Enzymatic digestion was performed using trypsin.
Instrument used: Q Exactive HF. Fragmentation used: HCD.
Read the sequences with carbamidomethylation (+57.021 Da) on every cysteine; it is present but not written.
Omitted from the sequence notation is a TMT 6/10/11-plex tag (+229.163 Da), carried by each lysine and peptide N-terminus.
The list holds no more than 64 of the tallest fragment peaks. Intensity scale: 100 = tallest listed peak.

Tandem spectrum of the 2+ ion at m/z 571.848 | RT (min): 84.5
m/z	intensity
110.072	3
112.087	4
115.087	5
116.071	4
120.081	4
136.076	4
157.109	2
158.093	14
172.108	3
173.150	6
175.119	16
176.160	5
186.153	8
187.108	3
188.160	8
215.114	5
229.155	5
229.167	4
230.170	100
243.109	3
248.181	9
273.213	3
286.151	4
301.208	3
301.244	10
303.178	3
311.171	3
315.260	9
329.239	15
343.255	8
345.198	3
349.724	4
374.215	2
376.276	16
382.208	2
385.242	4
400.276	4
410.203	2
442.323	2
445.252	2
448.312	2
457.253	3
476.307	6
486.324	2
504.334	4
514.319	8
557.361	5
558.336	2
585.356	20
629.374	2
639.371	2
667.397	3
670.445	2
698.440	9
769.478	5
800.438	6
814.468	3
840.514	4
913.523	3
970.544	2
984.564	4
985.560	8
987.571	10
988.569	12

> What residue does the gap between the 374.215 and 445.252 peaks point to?
gap=71.037; residue=alanine (A); residue mass=71.037

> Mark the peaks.
m/z 175.119: y1 +R
m/z 303.178: y3 +AG
m/z 374.215: y4 +A
m/z 445.252: y5 +A
m/z 558.336: y6 +L
m/z 629.374: y7 +A
m/z 800.438: y9 +GN
m/z 343.255: b1 +L
m/z 400.276: b2 +G
m/z 514.319: b3 +N
m/z 585.356: b4 +A
m/z 698.440: b5 +L
m/z 769.478: b6 +A
m/z 840.514: b7 +A
m/z 157.109: y1-H2O
m/z 158.093: y1-NH3
m/z 215.114: y2-NH3
m/z 286.151: y3-NH3
m/z 315.260: a1
m/z 486.324: a3
m/z 557.361: a4
m/z 670.445: a5
m/z 243.109: internal-GNA
m/z 112.087: Imm-R-NH3
m/z 230.170: cleaved tag

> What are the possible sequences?
LGNALAAAGR (99%)